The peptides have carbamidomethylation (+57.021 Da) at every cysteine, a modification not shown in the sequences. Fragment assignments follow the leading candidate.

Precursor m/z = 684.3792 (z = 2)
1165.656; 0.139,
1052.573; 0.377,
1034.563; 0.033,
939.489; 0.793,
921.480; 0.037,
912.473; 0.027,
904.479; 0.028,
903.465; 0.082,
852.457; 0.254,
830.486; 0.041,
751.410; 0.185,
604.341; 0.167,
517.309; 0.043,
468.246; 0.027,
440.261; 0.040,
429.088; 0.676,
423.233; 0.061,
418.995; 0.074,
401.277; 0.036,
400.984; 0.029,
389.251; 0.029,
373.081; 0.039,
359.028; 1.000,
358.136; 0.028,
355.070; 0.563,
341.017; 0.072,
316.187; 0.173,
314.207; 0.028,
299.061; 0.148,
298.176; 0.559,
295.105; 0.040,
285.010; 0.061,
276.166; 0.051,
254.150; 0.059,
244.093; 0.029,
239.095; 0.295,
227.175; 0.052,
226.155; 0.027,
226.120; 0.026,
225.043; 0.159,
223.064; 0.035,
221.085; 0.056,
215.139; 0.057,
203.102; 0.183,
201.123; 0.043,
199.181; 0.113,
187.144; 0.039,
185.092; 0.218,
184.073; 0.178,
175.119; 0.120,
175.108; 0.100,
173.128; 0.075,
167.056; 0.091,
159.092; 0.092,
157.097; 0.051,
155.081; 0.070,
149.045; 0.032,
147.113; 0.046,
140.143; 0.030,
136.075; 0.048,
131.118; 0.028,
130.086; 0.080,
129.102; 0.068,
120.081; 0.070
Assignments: y1 +R = 175.119, y2 +T = 276.166, y3 +L = 389.251, y4 +Q = 517.309, y5 +S = 604.341, y6 +F = 751.410, y7 +T = 852.457, y8 +S = 939.489, y9 +L = 1052.573, y10 +L = 1165.656, b2 +TT = 203.102, b3 +L = 316.187, y8-H2O = 921.480, y9-H2O = 1034.563, b2-H2O = 185.092, b3-H2O = 298.176, a2 = 175.108, internal LS-CO = 173.128, internal TL-CO = 187.144, internal LL-CO = 199.181, internal LS = 201.123, internal TL = 215.139, internal LL = 227.175, internal LLS = 314.207, F immonium = 120.081
Proposed peptide: TTLLSTFSQLTR [confident]
PTMs: none
Chemical formula: C60H102N16O20
Precursor error: -1.3 ppm
Share of listed intensity explained: 46%
Bond coverage: 10 of 11
Measured neutral mass: 1366.744 Da
Order not shown by the fragments: none

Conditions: Biological source: Phaffia rhodozyma. Conditions of this sample: strain: CBS 6938; material: cells; time: 12 h culture; extract: K-ε-GG ubiquitin remnant peptide enrichment. Enzyme used for proteolysis: trypsin. Instrument and fragmentation method: Q Exactive HF-X, HCD.